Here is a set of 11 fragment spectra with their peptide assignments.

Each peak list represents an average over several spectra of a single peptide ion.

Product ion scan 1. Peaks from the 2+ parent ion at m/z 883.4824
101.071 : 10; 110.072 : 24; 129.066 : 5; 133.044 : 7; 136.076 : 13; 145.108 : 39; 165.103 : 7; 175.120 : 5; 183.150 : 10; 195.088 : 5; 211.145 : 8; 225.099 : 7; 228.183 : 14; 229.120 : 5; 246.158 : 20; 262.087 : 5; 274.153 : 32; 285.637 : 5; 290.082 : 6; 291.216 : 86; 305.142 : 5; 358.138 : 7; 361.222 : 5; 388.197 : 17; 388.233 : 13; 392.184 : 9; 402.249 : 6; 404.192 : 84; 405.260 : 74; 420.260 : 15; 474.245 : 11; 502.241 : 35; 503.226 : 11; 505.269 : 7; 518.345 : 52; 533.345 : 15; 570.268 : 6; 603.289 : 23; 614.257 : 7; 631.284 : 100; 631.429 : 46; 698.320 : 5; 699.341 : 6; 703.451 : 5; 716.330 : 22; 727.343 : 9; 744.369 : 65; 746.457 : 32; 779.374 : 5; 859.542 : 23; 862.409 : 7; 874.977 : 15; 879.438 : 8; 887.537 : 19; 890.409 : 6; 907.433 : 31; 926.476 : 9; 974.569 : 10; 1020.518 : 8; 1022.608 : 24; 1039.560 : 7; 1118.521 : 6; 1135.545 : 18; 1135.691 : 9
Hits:
1. [iTRAQ4plex]-ENNELYIDILNK[iTRAQ4plex]: 0.99
Peak annotations:
m/z 136.076: imm(Y)
m/z 145.108: tag ion
m/z 229.120: int ID
m/z 246.158: a1
m/z 274.153: b1
m/z 291.216: y1
m/z 358.138: int NNE
m/z 388.197: b2
m/z 388.233: y2-NH3
m/z 392.184: int YID
m/z 405.260: y2
m/z 474.245: a3
m/z 502.241: b3
m/z 505.269: int LYID
m/z 518.345: y3
m/z 603.289: a4
m/z 614.257: b4-NH3
m/z 631.284: b4
m/z 631.429: y4
m/z 727.343: b5-NH3
m/z 744.369: b5
m/z 746.457: y5
m/z 859.542: y6
m/z 874.977: precursor-NH3++
m/z 879.438: a6
m/z 890.409: b6-NH3
m/z 907.433: b6
m/z 1020.518: b7
m/z 1022.608: y7
m/z 1118.521: b8-NH3
m/z 1135.545: b8
m/z 1135.691: y8

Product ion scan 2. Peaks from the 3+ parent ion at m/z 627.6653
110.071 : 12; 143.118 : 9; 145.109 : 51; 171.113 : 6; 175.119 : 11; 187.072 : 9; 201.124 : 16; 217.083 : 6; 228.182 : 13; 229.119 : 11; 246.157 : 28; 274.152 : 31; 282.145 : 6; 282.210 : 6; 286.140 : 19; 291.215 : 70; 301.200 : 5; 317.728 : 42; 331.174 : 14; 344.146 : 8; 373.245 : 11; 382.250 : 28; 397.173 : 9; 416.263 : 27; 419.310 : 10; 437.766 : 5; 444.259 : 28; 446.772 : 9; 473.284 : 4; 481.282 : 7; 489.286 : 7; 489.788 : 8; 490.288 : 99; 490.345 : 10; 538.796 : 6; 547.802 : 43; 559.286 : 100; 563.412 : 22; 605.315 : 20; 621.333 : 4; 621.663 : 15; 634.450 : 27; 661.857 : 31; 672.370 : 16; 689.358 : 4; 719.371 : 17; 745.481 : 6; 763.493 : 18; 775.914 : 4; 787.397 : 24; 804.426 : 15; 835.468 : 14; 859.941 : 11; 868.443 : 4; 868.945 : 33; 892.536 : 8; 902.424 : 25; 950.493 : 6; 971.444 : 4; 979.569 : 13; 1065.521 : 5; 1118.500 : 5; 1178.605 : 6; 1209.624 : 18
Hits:
1. [iTRAQ4plex]-EGLDIDDSEEAK[iTRAQ4plex]K[iTRAQ4plex]: 0.99
Peak annotations:
m/z 143.118: int GL-CO
m/z 145.109: tag ion
m/z 171.113: int GL
m/z 201.124: int LD-CO
m/z 217.083: int SE
m/z 229.119: int LD
m/z 246.157: a1
m/z 274.152: b1
m/z 282.210: y2++
m/z 286.140: int GLD
m/z 291.215: y1
m/z 317.728: y3++
m/z 331.174: b2
m/z 344.146: int DID
m/z 373.245: y4-H2O++
m/z 382.250: y4++
m/z 416.263: a3
m/z 437.766: y5-H2O++
m/z 444.259: b3
m/z 446.772: y5++
m/z 473.284: int EAK[iTRAQ4plex]
m/z 481.282: y6-H2O++
m/z 490.288: y6++
m/z 538.796: y7-H2O++
m/z 547.802: y7++
m/z 559.286: b4
m/z 563.412: y2
m/z 605.315: y8++
m/z 621.663: precursor-H2O+++
m/z 634.450: y3
m/z 661.857: y9++
m/z 672.370: b5
m/z 719.371: y10++
m/z 745.481: y4-H2O
m/z 763.493: y4
m/z 775.914: y11++
m/z 787.397: b6
m/z 804.426: y12++
m/z 892.536: y5
m/z 902.424: b7
m/z 971.444: b8-H2O
m/z 979.569: y6
m/z 1118.500: b9
m/z 1209.624: y8

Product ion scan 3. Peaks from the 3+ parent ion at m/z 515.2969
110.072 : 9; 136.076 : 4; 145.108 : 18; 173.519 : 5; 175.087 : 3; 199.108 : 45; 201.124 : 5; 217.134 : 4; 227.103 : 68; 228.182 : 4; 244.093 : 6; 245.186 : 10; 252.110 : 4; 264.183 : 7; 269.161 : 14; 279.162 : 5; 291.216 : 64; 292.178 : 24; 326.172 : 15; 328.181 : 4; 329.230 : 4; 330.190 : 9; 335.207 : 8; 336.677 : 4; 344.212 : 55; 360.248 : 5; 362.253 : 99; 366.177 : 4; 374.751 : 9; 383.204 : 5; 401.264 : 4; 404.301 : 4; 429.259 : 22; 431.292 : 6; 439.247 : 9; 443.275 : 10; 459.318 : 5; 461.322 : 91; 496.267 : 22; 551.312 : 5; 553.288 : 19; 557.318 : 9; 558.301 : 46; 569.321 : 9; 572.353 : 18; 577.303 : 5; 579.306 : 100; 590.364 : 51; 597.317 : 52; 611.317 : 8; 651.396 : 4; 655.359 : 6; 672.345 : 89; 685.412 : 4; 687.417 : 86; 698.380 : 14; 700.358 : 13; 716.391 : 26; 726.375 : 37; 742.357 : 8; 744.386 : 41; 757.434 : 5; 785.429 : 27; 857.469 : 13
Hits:
1. [iTRAQ4plex]-FFGTFLPEVAK[iTRAQ4plex]: 0.99
Peak annotations:
m/z 145.108: tag ion
m/z 199.108: int PE-CO
m/z 227.103: int PE
m/z 264.183: a1
m/z 291.216: y1
m/z 292.178: b1
m/z 326.172: int PEV
m/z 335.207: y5-H2O++
m/z 344.212: y5++
m/z 362.253: y2
m/z 439.247: b2
m/z 461.322: y3
m/z 496.267: b3
m/z 569.321: a4
m/z 572.353: y4-H2O
m/z 579.306: b4-H2O
m/z 590.364: y4
m/z 597.317: b4
m/z 687.417: y5
m/z 716.391: a5
m/z 726.375: b5-H2O
m/z 744.386: b5
m/z 857.469: b6

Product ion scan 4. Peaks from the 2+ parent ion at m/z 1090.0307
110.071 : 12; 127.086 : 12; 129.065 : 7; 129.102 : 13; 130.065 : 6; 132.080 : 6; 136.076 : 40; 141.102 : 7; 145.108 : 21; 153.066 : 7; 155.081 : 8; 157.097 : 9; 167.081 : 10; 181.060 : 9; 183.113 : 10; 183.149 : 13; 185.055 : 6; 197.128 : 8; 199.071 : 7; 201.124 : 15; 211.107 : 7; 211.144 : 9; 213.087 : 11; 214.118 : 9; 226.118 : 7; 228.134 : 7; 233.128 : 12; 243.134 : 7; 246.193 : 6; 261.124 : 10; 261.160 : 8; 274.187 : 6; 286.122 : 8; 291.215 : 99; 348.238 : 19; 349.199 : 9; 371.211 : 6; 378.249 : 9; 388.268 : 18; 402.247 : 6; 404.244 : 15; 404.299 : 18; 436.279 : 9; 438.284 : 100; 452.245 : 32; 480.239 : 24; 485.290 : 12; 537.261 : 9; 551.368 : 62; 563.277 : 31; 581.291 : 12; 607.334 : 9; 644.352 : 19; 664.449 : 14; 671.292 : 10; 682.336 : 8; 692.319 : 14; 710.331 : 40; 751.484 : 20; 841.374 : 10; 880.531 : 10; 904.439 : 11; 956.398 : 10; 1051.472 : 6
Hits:
1. [iTRAQ4plex]-FGMTEMDDDIESLLFK[iTRAQ4plex]: 0.99
Peak annotations:
m/z 145.108: tag ion
m/z 183.113: int SL-H2O
m/z 201.124: int SL
m/z 243.134: int IE
m/z 261.160: int LF
m/z 274.187: y1-NH3
m/z 291.215: y1
m/z 349.199: b2
m/z 438.284: y2
m/z 452.245: a3
m/z 480.239: b3
m/z 551.368: y3
m/z 563.277: b4-H2O
m/z 581.291: b4
m/z 664.449: y4
m/z 682.336: a5
m/z 692.319: b5-H2O
m/z 710.331: b5
m/z 751.484: y5
m/z 841.374: b6
m/z 880.531: y6
m/z 956.398: b7

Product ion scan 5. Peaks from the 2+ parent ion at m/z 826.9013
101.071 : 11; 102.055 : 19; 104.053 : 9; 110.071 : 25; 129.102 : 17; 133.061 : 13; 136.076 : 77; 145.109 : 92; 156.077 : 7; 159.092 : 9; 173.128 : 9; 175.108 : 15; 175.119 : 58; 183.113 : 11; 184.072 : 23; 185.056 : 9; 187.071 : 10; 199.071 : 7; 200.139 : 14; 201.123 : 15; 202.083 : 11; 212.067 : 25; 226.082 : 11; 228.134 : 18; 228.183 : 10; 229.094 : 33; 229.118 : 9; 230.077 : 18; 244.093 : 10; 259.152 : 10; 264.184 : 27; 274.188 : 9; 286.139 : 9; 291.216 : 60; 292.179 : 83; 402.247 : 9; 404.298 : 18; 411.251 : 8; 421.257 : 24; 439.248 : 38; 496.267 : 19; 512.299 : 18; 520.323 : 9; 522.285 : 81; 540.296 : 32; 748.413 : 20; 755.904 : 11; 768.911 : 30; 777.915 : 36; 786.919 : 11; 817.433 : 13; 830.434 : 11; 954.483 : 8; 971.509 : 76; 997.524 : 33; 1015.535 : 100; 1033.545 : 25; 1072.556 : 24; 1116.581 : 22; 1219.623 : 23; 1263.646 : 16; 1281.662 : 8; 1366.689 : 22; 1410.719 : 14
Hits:
1. [iTRAQ4plex]-FFTPTS[Phospho]NNVFVR: 0.85
2. [iTRAQ4plex]-FFT[Phospho]PTSNNVFVR: 0.10
3. [iTRAQ4plex]-FFTPT[Phospho]SNNVFVR: 0.05
The fragments leave the site open.
Peak annotations (top candidate):
m/z 145.109: tag ion
m/z 175.119: y1
m/z 264.184: a1
m/z 274.188: y2
m/z 292.179: b1
m/z 411.251: a2
m/z 421.257: y3
m/z 439.248: b2
m/z 512.299: a3
m/z 520.323: y4
m/z 522.285: b3-H2O
m/z 540.296: b3
m/z 748.413: y6
m/z 777.915: precursor-H3PO4++
m/z 817.433: y7-H3PO4
m/z 1015.535: y9-H3PO4
m/z 1116.581: y10-H3PO4
m/z 1263.646: y11-H3PO4

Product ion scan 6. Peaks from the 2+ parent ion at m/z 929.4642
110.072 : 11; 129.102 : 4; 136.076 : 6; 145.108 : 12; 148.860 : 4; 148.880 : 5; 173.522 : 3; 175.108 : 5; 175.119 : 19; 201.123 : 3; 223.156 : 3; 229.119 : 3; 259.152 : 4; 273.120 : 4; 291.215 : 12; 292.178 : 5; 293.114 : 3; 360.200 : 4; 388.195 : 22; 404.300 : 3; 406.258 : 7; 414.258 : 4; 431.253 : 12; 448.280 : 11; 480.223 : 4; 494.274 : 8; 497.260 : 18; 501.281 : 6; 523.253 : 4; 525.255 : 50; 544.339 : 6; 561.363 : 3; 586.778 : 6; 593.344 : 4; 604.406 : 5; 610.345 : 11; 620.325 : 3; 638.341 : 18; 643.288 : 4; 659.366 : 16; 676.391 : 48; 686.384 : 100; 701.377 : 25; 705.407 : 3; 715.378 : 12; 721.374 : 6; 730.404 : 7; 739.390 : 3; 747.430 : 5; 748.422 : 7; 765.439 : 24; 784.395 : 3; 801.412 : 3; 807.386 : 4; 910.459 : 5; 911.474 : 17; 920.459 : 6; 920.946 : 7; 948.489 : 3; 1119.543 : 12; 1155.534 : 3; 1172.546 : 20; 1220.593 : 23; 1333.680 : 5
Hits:
1. [iTRAQ4plex]-GGEHITGNFDPTALER: 0.99
Peak annotations:
m/z 110.072: imm(H)
m/z 145.108: tag ion
m/z 175.119: y1
m/z 259.152: b2
m/z 273.120: int TGN
m/z 360.200: a3
m/z 388.195: b3
m/z 497.260: a4
m/z 523.253: y9-NH3++
m/z 525.255: b4
m/z 586.778: b10++
m/z 610.345: a5
m/z 620.325: b5-H2O
m/z 638.341: b5
m/z 686.384: y6
m/z 721.374: b6-H2O
m/z 739.390: b6
m/z 801.412: y7
m/z 910.459: b8
m/z 920.459: precursor-H2O++
m/z 920.946: precursor-NH3++
m/z 948.489: y8
m/z 1119.543: y10
m/z 1155.534: b10-NH3
m/z 1172.546: b10
m/z 1220.593: y11
m/z 1333.680: y12

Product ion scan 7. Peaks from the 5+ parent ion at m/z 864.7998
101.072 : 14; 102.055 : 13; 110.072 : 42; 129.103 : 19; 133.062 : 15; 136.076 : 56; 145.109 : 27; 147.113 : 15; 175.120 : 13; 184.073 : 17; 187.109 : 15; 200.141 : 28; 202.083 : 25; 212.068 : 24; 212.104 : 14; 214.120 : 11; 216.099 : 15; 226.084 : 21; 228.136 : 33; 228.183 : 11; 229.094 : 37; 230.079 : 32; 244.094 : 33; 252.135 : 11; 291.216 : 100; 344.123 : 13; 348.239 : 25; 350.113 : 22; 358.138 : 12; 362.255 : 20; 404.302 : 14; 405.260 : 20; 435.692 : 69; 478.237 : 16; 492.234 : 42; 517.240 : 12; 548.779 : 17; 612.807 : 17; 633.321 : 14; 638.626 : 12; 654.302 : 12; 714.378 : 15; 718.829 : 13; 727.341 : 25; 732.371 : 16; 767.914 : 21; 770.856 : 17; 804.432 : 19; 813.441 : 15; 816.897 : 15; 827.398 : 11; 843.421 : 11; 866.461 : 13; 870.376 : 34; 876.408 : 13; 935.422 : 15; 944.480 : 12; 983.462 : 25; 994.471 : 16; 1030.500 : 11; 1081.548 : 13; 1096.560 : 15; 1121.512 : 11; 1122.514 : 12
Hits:
1. [iTRAQ4plex]-ENEHTDIIQNDQSSNIINNNDNISQEDHMVNDHGK[iTRAQ4plex]: 0.90
Peak annotations:
m/z 101.072: imm(Q)
m/z 102.055: imm(E)
m/z 110.072: imm(H)
m/z 145.109: tag ion
m/z 184.073: int SN-H2O
m/z 200.141: int NI-CO
m/z 202.083: int SN
m/z 214.120: int VN
m/z 216.099: int QS
m/z 226.084: int NE-H2O
m/z 228.136: int NI
m/z 229.094: int NN
m/z 230.079: int ND
m/z 244.094: int NE
m/z 291.216: y1
m/z 344.123: int NND
m/z 348.239: y2
m/z 358.138: int QND
m/z 435.692: b6++
m/z 492.234: b7++
m/z 517.240: b3
m/z 548.779: b8++
m/z 612.807: b9++
m/z 654.302: b4
m/z 714.378: y5
m/z 718.829: b11-NH3++
m/z 727.341: b11++
m/z 770.856: y12++
m/z 813.441: y6
m/z 827.398: y13++
m/z 870.376: b6
m/z 935.422: b15++
m/z 944.480: y7
m/z 983.462: b7
m/z 1081.548: y8

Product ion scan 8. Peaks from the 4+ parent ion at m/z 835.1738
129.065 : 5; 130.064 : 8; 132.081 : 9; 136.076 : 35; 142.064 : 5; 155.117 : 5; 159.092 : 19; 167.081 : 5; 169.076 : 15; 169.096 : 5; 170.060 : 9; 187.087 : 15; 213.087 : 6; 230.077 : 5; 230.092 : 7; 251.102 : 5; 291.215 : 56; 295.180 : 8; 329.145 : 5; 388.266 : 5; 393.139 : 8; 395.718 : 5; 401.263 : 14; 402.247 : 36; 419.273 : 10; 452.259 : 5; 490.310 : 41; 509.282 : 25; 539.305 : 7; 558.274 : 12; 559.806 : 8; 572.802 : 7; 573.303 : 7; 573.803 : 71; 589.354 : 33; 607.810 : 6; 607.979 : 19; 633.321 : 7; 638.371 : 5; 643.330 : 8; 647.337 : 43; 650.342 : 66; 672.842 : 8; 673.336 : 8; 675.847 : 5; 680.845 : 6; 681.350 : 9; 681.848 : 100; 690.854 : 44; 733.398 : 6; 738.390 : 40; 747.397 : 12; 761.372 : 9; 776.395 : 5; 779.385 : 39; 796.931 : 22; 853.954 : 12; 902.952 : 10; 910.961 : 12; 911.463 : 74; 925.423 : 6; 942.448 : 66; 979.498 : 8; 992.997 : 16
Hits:
1. [iTRAQ4plex]-GK[iTRAQ4plex]DNSLNEFSIVNDYIANIYEC[Carbamidomethyl]AQK[iTRAQ4plex]: 0.99
Peak annotations:
m/z 136.076: imm(Y)
m/z 230.077: int DN
m/z 291.215: y1
m/z 295.180: b3++
m/z 329.145: int VND
m/z 393.139: int NDY
m/z 395.718: b5++
m/z 401.263: y2-H2O
m/z 402.247: y2-NH3
m/z 419.273: y2
m/z 452.259: b6++
m/z 490.310: y3
m/z 509.282: b7++
m/z 573.803: b8++
m/z 589.354: b3
m/z 633.321: y4-NH3
m/z 647.337: b9++
m/z 650.342: y4
m/z 681.848: b10-H2O++
m/z 690.854: b10++
m/z 738.390: b11-H2O++
m/z 747.397: b11++
m/z 761.372: y5-H2O
m/z 779.385: y5
m/z 796.931: b12++
m/z 853.954: b13++
m/z 902.952: b14-NH3++
m/z 911.463: b14++
m/z 925.423: y6-NH3
m/z 942.448: y6
m/z 979.498: y15++
m/z 992.997: b15++

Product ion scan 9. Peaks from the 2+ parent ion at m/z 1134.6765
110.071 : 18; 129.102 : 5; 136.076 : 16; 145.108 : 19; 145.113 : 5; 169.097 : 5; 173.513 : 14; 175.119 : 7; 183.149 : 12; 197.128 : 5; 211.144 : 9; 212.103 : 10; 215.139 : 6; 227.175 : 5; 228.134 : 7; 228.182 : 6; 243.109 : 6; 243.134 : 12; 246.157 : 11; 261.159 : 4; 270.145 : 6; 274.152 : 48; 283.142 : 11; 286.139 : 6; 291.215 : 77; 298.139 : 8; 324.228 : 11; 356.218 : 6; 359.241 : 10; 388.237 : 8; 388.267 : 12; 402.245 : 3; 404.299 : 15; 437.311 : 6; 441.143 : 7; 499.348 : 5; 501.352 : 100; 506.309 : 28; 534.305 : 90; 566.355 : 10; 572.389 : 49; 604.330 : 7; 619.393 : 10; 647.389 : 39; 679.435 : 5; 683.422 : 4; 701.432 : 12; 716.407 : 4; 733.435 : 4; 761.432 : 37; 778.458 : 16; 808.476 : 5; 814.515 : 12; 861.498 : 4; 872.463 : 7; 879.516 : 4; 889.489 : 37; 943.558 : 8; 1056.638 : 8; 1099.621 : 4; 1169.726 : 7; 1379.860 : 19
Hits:
1. [iTRAQ4plex]-EIFLNQPILLELEAPIK[iTRAQ4plex]: 0.99
Peak annotations:
m/z 145.108: tag ion
m/z 169.097: int AP
m/z 183.149: int PI-CO
m/z 211.144: int PI
m/z 215.139: int LE-CO
m/z 227.175: int IL
m/z 228.134: int LN
m/z 243.109: int NQ
m/z 243.134: int LE
m/z 246.157: a1
m/z 261.159: int IF
m/z 274.152: b1
m/z 291.215: y1
m/z 298.139: int EAP
m/z 324.228: int PIL
m/z 356.218: int LLE
m/z 359.241: a2
m/z 404.299: y2
m/z 437.311: int PILL
m/z 501.352: y3
m/z 506.309: a3
m/z 534.305: b3
m/z 566.355: int PILLE
m/z 572.389: y4
m/z 619.393: a4
m/z 647.389: b4
m/z 679.435: int PILLEL
m/z 683.422: y5-H2O
m/z 701.432: y5
m/z 733.435: a5
m/z 761.432: b5
m/z 814.515: y6
m/z 861.498: a6
m/z 872.463: b6-NH3
m/z 889.489: b6
m/z 943.558: y7
m/z 1056.638: y8
m/z 1099.621: b8
m/z 1169.726: y9
m/z 1379.860: y11

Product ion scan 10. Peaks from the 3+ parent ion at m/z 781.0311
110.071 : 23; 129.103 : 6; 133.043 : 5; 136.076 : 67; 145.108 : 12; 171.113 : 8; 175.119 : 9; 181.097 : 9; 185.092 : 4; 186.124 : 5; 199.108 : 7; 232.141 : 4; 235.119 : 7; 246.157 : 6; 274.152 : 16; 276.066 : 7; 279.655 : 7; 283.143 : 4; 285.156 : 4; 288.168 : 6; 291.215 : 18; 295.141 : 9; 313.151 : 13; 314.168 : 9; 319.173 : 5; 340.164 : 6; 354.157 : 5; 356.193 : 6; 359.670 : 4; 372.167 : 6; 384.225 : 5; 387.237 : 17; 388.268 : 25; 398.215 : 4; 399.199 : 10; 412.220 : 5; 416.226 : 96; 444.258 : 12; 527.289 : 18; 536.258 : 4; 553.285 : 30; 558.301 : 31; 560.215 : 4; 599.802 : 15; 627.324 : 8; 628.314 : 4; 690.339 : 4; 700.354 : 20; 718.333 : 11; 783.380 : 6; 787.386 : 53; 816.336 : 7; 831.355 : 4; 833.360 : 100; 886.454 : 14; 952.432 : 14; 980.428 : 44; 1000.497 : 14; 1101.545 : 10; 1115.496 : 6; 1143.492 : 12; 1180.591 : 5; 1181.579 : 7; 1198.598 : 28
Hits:
1. [iTRAQ4plex]-ELGNC[Carbamidomethyl]DFYPTNVSFHPSGR: 0.99
Peak annotations:
m/z 110.071: imm(H)
m/z 133.043: imm(C(cam))
m/z 136.076: imm(Y)
m/z 145.108: tag ion
m/z 171.113: int LG
m/z 175.119: y1
m/z 181.097: int PT-H2O
m/z 185.092: int PS
m/z 199.108: int PT
m/z 232.141: y2
m/z 235.119: int HP
m/z 246.157: a1
m/z 274.152: b1
m/z 276.066: int C[Carbamidomethyl]D
m/z 285.156: int LGN
m/z 295.141: int PTN-H2O
m/z 313.151: int PTN
m/z 319.173: y3
m/z 354.157: int SFH-H2O
m/z 372.167: int SFH
m/z 387.237: b2
m/z 398.215: y4-H2O
m/z 399.199: y4-NH3
m/z 412.220: int PTNV
m/z 416.226: y4
m/z 444.258: b3
m/z 536.258: y5-NH3
m/z 553.285: y5
m/z 558.301: b4
m/z 599.802: y11++
m/z 690.339: a5
m/z 700.354: y6
m/z 718.333: b5
m/z 787.386: y7
m/z 816.336: b6-NH3
m/z 833.360: b6
m/z 886.454: y8
m/z 952.432: a7
m/z 980.428: b7
m/z 1000.497: y9
m/z 1101.545: y10
m/z 1115.496: a8
m/z 1143.492: b8
m/z 1180.591: y11-H2O
m/z 1181.579: y11-NH3
m/z 1198.598: y11

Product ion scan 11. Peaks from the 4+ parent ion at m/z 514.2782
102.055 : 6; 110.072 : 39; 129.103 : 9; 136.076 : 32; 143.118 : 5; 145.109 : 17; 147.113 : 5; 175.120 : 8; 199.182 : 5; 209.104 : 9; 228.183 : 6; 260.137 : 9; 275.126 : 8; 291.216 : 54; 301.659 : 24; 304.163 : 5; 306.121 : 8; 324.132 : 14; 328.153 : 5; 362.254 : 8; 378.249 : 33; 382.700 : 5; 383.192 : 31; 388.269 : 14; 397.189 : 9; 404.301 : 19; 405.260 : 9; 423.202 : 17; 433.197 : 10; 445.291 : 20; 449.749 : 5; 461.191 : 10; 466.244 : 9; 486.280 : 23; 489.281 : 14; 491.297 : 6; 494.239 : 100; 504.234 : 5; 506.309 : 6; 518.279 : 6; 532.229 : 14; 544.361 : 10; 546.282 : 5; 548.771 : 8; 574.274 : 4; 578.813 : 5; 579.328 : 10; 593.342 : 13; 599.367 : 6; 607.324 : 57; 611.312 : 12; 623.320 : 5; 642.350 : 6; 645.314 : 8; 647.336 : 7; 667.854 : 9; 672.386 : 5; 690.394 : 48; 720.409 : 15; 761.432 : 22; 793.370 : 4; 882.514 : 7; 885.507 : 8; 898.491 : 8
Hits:
1. [iTRAQ4plex]-DYAILIGEHHAPSQSK[iTRAQ4plex]: 0.99
Peak annotations:
m/z 102.055: imm(E)
m/z 110.072: imm(H)
m/z 136.076: imm(Y)
m/z 145.109: tag ion
m/z 209.104: int HA
m/z 260.137: b1
m/z 275.126: int HH
m/z 291.216: y1
m/z 306.121: int GEH-H2O
m/z 324.132: int GEH
m/z 378.249: y2
m/z 423.202: b2
m/z 449.749: y7++
m/z 461.191: int GEHH
m/z 466.244: a3
m/z 489.281: y3-NH3
m/z 494.239: b3
m/z 506.309: y3
m/z 518.279: y8++
m/z 578.813: b9++
m/z 579.328: a4
m/z 593.342: y4
m/z 607.324: b4
m/z 611.312: y10++
m/z 647.336: b10++
m/z 667.854: y11++
m/z 672.386: y5-H2O
m/z 690.394: y5
m/z 720.409: b5
m/z 761.432: y6
m/z 898.491: y7

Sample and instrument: Sample origin: Plasmodium falciparum. Peptides were fragmented with HCD.